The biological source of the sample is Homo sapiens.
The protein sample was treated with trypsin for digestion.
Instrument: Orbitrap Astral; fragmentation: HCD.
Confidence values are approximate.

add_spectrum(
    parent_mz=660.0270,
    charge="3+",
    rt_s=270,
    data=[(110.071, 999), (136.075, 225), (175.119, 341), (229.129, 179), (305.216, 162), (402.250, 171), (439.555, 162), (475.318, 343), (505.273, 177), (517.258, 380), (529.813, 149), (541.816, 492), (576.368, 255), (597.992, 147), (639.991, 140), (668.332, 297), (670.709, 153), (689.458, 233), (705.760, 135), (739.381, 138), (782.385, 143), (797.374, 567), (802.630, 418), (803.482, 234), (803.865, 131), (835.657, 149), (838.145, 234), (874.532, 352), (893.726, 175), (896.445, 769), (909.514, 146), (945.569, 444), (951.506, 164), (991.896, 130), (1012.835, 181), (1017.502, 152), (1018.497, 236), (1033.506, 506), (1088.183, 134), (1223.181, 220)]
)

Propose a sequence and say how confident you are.
(tmtpro)-GITINAAHVEYSTAAR (near certain)

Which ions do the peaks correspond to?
{"y1": 175.119, "y5": 505.273, "y6": 668.332, "y7": 797.374, "y8": 896.445, "y9": 1033.506, "y9++": 517.258, "b2": 475.318, "b3": 576.368, "b4": 689.458, "b6": 874.532, "b7": 945.569, "b8++": 541.816, "y2-NH3": 229.129, "H immonium": 110.071, "Y immonium": 136.075, "intact tag": 305.216}

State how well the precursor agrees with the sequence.
Against the calculated m/z of 660.0274, the error is -0.6 ppm.

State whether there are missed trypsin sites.
No.

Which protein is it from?
Elongation factor Tu, mitochondrial (TUFM, P49411), residues 108 to 123.